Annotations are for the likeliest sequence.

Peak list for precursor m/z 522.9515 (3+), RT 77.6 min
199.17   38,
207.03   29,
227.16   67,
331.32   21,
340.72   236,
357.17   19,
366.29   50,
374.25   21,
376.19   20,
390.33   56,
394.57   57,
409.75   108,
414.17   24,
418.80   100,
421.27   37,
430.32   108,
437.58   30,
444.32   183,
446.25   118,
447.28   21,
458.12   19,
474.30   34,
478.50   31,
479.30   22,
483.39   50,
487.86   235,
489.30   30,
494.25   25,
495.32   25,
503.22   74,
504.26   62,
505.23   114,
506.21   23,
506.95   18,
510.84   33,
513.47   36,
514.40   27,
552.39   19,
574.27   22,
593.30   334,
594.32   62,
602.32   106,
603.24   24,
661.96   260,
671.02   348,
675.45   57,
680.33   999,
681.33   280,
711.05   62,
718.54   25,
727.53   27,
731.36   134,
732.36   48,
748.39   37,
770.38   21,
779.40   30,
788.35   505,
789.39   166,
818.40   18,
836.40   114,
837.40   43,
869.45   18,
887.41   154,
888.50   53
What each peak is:
m/z 331.32: y3 +IAK
m/z 446.25: y4 +D
m/z 593.30: y5 +F
m/z 680.33: y6 +S
m/z 340.72: y6++
m/z 779.40: y7 +V
m/z 390.33: y7++
m/z 836.40: y8 +G
m/z 418.80: y8++
m/z 483.39: y9++ +E
m/z 671.02: y12++ +FEV
m/z 727.53: y13++ +L
m/z 227.16: b2 +IL
m/z 374.25: b3 +F
m/z 503.22: b4 +E
m/z 602.32: b5 +V
m/z 731.36: b6 +E
m/z 788.35: b7 +G
m/z 887.41: b8 +V
m/z 444.32: b8++
m/z 487.86: b9++ +S
m/z 675.45: b12++ +FDI
m/z 409.75: y8-H2O++
m/z 661.96: y12-H2O++
m/z 770.38: b7-H2O
m/z 199.17: a2
m/z 447.28: y4 13C
m/z 594.32: y5 13C
m/z 603.24: b5 13C
m/z 681.33: y6 13C
m/z 732.36: b6 13C
m/z 789.39: b7 13C
m/z 837.40: y8 13C
m/z 888.50: b8 13C
Peptide call: ILFEVEGVSFDIAK [99%]
Chemical formula: C74H115N15O22
Backbone bonds with an ion: 12 of 13
Residues the ladder does not order: A13-K14

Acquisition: The peptides result from digestion with trypsin. Tandem mass spectra were obtained on LTQ Orbitrap Velos by means of CID fragmentation. MS2 resolution: low (0.5 m/z tolerance).